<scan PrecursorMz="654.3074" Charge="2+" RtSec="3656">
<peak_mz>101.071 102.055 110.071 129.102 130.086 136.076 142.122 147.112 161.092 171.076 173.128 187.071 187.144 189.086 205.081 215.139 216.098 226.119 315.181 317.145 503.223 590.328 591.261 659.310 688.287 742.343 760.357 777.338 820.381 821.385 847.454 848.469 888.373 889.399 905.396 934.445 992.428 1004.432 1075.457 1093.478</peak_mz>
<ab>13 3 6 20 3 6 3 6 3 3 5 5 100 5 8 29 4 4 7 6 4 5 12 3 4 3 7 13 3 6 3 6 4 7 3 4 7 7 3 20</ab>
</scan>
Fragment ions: 205.08 y2 | 591.26 y5 | 777.34 y6 | 905.40 y7 | 992.43 y8 | 1093.48 y9 | 215.14 b2 | 187.07 y2-18 | 888.37 y7-17 | 1075.46 y9-18 | 187.14 a2 | 161.09 int. TS-28 | 171.08 int. TS-18 | 189.09 int. TS | 216.10 int. SQ | 315.18 int. WK | 317.15 int. TSQ | 503.22 int. TSQW | 101.07 immonium Q | 102.06 immonium E
Candidate peptides:
1. TITSQWKEEDA - near certain
Mass error: -3.0 ppm
Share of listed intensity explained: 69%
Source protein: Methylmalonate-semialdehyde/malonate-semialdehyde dehydrogenase [acylating], mitochondrial (ALDH6A1, Q02252)
Residues: 511-521
Specificity: one end was not made by the enzyme

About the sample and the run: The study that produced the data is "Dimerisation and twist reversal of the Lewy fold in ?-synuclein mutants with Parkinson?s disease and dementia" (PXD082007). The sample was obtained from Homo sapiens. Sample conditions: material: brain; extract: sarkosyl-insoluble fraction; method: label-free LC-MS/MS, Q Exactive Plus. Proteins were proteolysed with trypsin. The fragments were produced by HCD.